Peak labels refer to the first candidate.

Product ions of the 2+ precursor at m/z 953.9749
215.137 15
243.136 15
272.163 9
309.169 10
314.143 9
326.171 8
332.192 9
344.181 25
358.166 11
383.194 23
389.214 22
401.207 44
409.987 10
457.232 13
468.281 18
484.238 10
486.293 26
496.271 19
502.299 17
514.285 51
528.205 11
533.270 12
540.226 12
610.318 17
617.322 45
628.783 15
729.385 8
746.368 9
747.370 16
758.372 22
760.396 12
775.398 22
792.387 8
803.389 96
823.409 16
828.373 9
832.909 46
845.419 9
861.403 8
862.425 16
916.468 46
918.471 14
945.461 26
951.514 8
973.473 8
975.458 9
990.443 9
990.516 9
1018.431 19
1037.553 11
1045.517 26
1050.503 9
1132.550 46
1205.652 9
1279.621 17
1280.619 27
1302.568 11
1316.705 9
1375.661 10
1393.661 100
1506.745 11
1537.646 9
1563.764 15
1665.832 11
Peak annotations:
1393.661	y13
803.389	y8
514.285	b5
1132.550	y11
832.909	y16^2
916.468	y9
617.322	y6
401.207	b4
1280.619	y12+i
945.461	p-17^2
486.293	a5
1045.517	y10
344.181	b3
383.194	b4-18
389.214	y4
775.398	b7
758.372	b7-17
496.271	b5-18
1279.621	y12
610.318	b6-18
502.299	y5
862.425	b8
243.136	b2
1563.764	y15
215.137	a2
1506.745	y14
272.163	int ITG
746.368	y7
332.192	y3
326.171	b3-18
Proposed peptides:
- EITGINFSELGEDLGNAK - 99%
Mass error: +1.7 ppm | Explained intensity: 70% | Backbone bonds with an ion: 14 of 17 | Precursor neutral mass: 1905.935 Da | Order taken from the database: E1-I2, N16-K18

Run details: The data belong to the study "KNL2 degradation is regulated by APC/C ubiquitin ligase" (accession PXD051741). The analysed material came from Arabidopsis thaliana. Experimental condition: extract: IgG bead affinity purification, in-gel tryptic digest. Digestion: trypsin. The measurements were made on maXis.